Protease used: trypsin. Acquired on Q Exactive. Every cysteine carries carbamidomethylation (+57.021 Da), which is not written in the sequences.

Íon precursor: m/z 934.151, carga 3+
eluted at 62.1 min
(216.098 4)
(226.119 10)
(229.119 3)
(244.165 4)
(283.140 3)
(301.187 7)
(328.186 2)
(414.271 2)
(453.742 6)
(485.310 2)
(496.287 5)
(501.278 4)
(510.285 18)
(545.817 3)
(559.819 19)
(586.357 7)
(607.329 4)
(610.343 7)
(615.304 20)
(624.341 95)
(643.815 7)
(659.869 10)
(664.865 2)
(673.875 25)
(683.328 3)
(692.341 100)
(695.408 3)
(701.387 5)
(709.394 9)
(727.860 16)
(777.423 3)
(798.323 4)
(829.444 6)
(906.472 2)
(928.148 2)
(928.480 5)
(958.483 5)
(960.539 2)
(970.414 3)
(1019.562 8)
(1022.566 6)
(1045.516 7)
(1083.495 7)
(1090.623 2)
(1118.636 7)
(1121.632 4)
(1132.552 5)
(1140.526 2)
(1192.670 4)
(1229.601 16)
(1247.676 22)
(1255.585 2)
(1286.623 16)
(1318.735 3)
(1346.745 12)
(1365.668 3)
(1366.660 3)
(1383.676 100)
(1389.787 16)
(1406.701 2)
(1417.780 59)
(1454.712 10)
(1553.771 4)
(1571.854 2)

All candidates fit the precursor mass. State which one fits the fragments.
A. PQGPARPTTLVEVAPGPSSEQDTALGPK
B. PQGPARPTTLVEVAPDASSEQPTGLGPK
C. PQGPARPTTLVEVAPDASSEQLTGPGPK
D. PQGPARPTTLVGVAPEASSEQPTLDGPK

A, sequence PQGPARPTTLVEVAPGPSSEQDTALGPK. Ion types: b and y; matched: 35 for A, 25 for B, 24 for C and 14 for D.

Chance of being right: 0.99
Marked peaks: b2+ at 226.119, internal-VE at 229.119, y2+ at 244.165, b3+ at 283.140, y3+ at 301.187, internal-VEV at 328.186, y4+ at 414.271, b9++ at 453.742, y5+ at 485.310, b10-H2O++ at 501.278, b10++ at 510.285, b11++ at 559.819, y6+ at 586.357, b6+ at 607.329, y12++ at 615.304, b12++ at 624.341, y13++ at 643.815, b13-H2O++ at 664.865, b13++ at 673.875, y14++ at 692.341, y7+ at 701.387, b14++ at 709.394, y15++ at 727.860, b16-H2O++ at 777.423, y8+ at 829.444, b9+ at 906.472, p-H2O+++ at 928.148, p-NH3+++ at 928.480, y9+ at 958.483, b10+ at 1019.562, y10+ at 1045.516, b11+ at 1118.636, y11+ at 1132.552, y12+ at 1229.601, b12+ at 1247.676, y13+ at 1286.623, b13+ at 1346.745, y14-H2O+ at 1365.668, y14-NH3+ at 1366.660, y14+ at 1383.676, a14+ at 1389.787, b14+ at 1417.780, y15+ at 1454.712, y16+ at 1553.771, b16+ at 1571.854